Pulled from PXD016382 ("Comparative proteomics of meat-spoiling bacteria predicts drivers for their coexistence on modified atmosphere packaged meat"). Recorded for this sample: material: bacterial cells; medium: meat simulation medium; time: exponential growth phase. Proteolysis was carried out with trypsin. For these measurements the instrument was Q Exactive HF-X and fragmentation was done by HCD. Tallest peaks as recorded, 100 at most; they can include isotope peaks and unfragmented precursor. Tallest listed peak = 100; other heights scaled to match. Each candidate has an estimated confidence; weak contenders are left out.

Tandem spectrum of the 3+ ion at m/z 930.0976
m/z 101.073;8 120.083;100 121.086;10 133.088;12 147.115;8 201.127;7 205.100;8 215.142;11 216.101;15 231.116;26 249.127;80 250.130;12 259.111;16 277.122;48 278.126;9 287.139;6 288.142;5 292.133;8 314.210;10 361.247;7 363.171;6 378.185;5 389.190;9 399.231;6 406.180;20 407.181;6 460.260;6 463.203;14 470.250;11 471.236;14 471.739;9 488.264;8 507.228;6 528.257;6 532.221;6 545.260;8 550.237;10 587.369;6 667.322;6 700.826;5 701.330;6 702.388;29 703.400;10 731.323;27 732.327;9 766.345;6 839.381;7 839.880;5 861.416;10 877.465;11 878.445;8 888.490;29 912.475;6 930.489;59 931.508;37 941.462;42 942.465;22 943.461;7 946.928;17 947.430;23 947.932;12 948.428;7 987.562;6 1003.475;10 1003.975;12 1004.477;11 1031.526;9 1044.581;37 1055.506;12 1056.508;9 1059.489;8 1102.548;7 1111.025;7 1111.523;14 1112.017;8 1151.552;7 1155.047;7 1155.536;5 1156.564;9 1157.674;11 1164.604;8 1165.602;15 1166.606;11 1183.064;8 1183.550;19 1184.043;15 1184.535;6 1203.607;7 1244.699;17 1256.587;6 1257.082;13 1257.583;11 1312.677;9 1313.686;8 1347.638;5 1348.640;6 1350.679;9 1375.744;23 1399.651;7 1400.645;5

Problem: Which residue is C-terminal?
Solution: K, that is, lysine.

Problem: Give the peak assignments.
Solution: y1 +K (147.12), y4 +M[+15.9949]NH (545.26), y6 +GE (731.32), y8 +PL (941.46), y8++ (471.24), y9 +N (1055.51), y9++ (528.26), y10 +T (1156.56), y12 +DQ (1399.65), y14++ +FM (839.38), y16++ +SQ (946.93), y17++ +L (1003.48), y19++ +SQ (1111.03), y21++ +GS (1183.06), y22++ +F (1256.59), b2 +EF (277.12), b10 (1111.52), y6-CH4SO (667.32), y8-CH4SO (877.47), b2-H2O (259.11), b3-H2O (406.18), b4-H2O (463.20), b5-H2O (550.24), a2 (249.13), int. LS (201.13), int. FG (205.10), int. SQ (216.10), int. FGS (292.13), int. SQF (363.17), int. QFM (407.18), imm(Q) (101.07), imm(F) (120.08), imm(F) iso1 (121.09), a2 iso1 (250.13), b2 iso1 (278.13), y8++ iso1 (471.74), y6 iso1 (732.33), y14++ iso1 (839.88), y8 iso1 (942.47), y8 iso2 (943.46), y16++ iso1 (947.43), y16++ iso2 (947.93), y16++ iso3 (948.43), y17++ iso1 (1003.98), y17++ iso2 (1004.48), y9 iso1 (1056.51), y22++ iso1 (1257.08), y22++ iso2 (1257.58), y12 iso1 (1400.65)

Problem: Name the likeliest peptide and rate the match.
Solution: EFFGSSQLSQFMDQTNPLGEM[+15.9949]NHK, probability 99%

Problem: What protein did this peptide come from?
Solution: DNA-directed RNA polymerase subunit beta (rpoB, A0AB35G0Y6, Leuconostoc gelidum), residues 466 to 489 (not unique: other genes encoding it, 1).

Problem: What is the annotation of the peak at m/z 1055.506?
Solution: mz=1055.506; ion=y9; description=the last 9 residues (NPLGEMNHK), charge 1+

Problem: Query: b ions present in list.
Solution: b2 and b10.